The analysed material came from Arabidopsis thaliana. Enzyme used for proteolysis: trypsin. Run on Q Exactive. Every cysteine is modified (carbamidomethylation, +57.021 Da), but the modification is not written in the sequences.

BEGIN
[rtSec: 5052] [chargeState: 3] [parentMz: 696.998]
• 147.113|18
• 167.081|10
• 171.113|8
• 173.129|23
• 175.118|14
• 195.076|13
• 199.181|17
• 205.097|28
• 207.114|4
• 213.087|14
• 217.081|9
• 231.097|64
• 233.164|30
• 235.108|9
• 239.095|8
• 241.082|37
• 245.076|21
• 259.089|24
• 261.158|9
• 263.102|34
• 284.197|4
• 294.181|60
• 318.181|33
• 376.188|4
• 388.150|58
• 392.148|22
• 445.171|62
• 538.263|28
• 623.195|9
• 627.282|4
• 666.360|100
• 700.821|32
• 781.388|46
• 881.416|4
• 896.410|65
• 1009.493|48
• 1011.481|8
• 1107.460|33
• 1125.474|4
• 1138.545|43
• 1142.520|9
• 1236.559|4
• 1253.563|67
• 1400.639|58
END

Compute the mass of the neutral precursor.
Neutral mass = 3 × (m/z − 1.00728) = 2087.972 Da.

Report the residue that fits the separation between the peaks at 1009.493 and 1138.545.
The peaks are 129.052 apart, matching glutamate (E) with residue mass 129.043.

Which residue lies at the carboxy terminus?
Lysine (K)

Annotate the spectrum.
ion	m/z
y1 +K	147.113
y2 +F	294.181
y5 +TRD	666.360
y6 +D	781.388
y7 +D	896.410
y8 +L	1009.493
y9 +E	1138.545
y10 +D	1253.563
y10²⁺	627.282
y11 +F	1400.639
y11²⁺	700.821
b2 +EE	259.089
y10-NH3	1236.559
b2-H2O	241.082
b3-H2O	388.150
b4-H2O	445.171
a2	231.097
int. GL	171.113
int. FG	205.097
int. DT	217.081
int. IF-CO	233.164
int. FD-CO	235.108
int. DE	245.076
int. IF	261.158
int. FD	263.102
int. GLI	284.197
int. FGL	318.181
int. IFD	376.188
int. FDE	392.148

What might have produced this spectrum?
EEFGLIFDELDDTRDFK 99%

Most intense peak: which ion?
m/z 666.360 represents y5, namely the last 5 residues (TRDFK), charge 1+.